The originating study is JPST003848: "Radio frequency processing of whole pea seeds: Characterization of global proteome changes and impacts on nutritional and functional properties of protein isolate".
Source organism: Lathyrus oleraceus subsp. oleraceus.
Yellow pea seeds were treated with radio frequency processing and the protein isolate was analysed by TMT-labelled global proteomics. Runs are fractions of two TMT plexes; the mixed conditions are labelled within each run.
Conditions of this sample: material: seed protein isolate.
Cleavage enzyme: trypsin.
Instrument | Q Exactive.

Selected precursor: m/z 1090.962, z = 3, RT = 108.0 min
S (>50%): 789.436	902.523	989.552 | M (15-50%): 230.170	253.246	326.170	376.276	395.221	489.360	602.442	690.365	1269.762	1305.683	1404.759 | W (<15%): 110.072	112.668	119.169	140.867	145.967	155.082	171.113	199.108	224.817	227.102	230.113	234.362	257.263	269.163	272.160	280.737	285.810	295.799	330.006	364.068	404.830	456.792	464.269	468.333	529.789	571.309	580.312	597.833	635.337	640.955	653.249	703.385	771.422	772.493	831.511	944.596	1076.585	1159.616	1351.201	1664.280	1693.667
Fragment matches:
376.276	y1 +K[+229.1629]
489.360	y2 +L
602.442	y3 +I
831.511	y5 +ND
944.596	y6 +I
1269.762	y9 +PEV
464.269	b2 +[+229.1629]-FS
690.365	b4 +PE
789.436	b5 +V
902.523	b6 +I
989.552	b7 +S
1076.585	b8 +S
1305.683	b10 +TQ
1404.759	b11 +V
771.422	b5-H2O
1159.616	b9-H2O
171.113	int. VA
199.108	int. PE-CO
227.102	int. PE
230.113	int. TQ
272.160	int. TAV
326.170	int. PEV
230.170	cleaved tag
Candidate: [+229.1629]-FSPEVISSTQVAATAVALPEVINDILK[+229.1629] (99%)
Modified residues: a TMT 6/10/11-plex tag on the N-terminus and a TMT 6/10/11-plex tag on K27; Formula: C143[13C]8H250N32[15N]2O45; Share of listed intensity explained: 69%; Bond coverage: 14 of 26; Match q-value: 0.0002; Protein: phosphomevalonate kinase (KIW84_052406, A0A9D4WS06); Precursor neutral mass: 3269.864 Da; Stretches of unproven order: F1-S2, P3-E4, T9-Q10, A12-L18, P19-V21, N23-D24